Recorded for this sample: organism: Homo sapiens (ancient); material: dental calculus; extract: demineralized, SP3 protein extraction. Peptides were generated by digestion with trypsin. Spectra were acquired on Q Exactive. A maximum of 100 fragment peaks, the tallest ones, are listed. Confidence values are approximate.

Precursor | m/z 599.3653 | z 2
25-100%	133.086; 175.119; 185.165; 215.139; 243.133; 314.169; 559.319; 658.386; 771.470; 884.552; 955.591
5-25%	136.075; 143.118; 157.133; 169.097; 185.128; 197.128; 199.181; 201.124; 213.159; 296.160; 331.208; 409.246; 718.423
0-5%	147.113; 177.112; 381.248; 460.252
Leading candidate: ELALLVVEGVR
Est. probability: 99%
Chemical formula: C54H96N14O16; Share of listed intensity explained: 80%; Backbone bonds with an ion: 8 of 10; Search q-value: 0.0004; Neutral mass: 1196.716 Da
Identified fragments: y6+ = 658.386 | y7+ = 771.470 | a2+ = 215.139 | y1+ = 175.119 | y9+ = 955.591 | y5+ = 559.319 | b2+ = 243.133 | y8+ = 884.552 | internal LV-CO = 185.165 | b3+ = 314.169 | y3+ = 331.208 | internal LA = 185.128 | internal LA-CO = 157.133 | internal LV = 213.159 | b4-H2O+ = 409.246 | b3-H2O+ = 296.160 | y4+ = 460.252